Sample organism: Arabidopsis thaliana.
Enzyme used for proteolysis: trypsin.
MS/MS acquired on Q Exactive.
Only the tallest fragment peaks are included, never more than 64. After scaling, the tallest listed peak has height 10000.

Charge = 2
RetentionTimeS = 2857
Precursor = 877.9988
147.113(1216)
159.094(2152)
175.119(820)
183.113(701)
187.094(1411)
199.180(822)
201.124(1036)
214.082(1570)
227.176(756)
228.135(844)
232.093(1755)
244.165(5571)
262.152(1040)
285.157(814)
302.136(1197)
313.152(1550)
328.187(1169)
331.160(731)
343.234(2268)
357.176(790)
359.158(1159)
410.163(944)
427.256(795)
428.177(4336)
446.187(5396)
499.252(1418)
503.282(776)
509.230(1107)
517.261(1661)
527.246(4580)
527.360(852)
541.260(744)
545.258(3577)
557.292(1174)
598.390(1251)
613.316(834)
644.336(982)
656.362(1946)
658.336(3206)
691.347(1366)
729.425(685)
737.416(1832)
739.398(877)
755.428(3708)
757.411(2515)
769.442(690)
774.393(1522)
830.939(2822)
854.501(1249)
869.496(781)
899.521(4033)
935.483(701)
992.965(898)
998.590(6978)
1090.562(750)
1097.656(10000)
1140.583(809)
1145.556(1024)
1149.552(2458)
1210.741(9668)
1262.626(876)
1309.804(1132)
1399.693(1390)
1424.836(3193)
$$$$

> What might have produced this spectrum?
SGSVDVIVVDSVAALVPK
Match probability: 99%
Alternatives: none in contention

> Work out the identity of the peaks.
y1	147.113
b3-H2O	214.082
b3	232.093
y2	244.165
int SVD	302.136
b4-H2O	313.152
int DVI	328.187
b4	331.160
y3	343.234
int GSVD	359.158
int VDVI	427.256
b5-H2O	428.177
b5	446.187
a6	517.261
b6-H2O	527.246
y5	527.360
b6	545.258
y6	598.390
b7	658.336
b8-H2O	739.398
b8	757.411
y9	899.521
y10	998.590
y11	1097.656
y12	1210.741
y13	1309.804
y14	1424.836

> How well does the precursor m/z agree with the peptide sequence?
Computed m/z 877.9986, giving +0.3 ppm error.

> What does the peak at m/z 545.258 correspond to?
m/z: 545.258 | Ion: b6 | Description: the first 6 residues (SGSVDV), charge 1+

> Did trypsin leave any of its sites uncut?
No.